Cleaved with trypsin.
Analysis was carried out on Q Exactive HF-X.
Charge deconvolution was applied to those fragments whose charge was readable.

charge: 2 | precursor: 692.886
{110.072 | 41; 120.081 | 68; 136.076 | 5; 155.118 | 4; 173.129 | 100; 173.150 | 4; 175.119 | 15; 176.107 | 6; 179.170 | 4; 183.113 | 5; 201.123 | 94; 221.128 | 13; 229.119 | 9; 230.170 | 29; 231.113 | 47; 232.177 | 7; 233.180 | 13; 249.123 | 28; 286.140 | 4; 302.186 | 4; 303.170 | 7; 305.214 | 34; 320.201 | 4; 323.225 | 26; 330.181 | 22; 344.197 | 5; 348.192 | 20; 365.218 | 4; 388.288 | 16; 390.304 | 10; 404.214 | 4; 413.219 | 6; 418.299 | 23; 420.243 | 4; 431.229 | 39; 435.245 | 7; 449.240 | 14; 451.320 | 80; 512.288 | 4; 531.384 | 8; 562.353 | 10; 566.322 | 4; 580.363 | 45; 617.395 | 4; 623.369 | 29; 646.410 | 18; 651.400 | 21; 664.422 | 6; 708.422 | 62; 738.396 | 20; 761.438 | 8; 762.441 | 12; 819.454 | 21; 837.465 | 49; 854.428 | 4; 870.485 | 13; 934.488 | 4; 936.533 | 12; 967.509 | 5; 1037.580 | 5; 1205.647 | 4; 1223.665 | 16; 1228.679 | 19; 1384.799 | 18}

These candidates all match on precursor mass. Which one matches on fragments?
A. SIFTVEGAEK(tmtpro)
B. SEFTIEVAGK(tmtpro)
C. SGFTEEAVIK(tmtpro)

Best fit: A

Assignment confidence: confident
Peak labels:
* 451.32 = y1
* 580.36 = y2
* 651.40 = y3
* 708.42 = y4
* 837.47 = y5
* 936.53 = y6
* 1037.58 = y7
* 201.12 = b2
* 348.19 = b3
* 449.24 = b4
* 562.35 = y2-H2O
* 819.45 = y5-H2O
* 183.11 = b2-H2O
* 330.18 = b3-H2O
* 431.23 = b4-H2O
* 173.13 = a2
* 320.20 = a3
* 221.13 = internal FT-CO
* 229.12 = internal VE
* 231.11 = internal FT-H2O
* 249.12 = internal FT
* 286.14 = internal VEG
* 120.08 = Imm-F
* 305.21 = tag ion